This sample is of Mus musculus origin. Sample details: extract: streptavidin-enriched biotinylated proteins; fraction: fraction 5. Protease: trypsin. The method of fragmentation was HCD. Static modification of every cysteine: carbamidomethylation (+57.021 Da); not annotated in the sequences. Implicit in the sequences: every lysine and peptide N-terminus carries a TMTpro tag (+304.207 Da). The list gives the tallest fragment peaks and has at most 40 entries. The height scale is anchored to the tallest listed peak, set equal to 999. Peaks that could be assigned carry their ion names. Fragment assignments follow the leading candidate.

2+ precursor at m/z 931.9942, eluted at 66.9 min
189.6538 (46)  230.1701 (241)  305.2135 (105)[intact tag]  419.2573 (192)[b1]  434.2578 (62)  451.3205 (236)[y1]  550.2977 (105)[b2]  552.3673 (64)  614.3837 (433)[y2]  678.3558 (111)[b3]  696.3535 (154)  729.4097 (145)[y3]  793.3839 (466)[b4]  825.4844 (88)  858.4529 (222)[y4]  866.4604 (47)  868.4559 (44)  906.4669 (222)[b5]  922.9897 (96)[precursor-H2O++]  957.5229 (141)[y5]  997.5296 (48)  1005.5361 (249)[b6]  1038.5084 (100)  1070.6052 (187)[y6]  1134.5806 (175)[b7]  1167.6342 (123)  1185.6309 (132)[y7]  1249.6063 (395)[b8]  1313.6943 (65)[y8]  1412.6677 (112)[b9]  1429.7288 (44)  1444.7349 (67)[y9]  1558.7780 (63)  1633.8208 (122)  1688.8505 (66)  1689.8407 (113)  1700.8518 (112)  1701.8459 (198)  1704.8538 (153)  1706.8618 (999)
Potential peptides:
  NMQDLVEDYK - confident, 99%
Explained intensity: 57%
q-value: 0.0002
Measured neutral mass: 1861.974 Da
Stretches of unproven order: none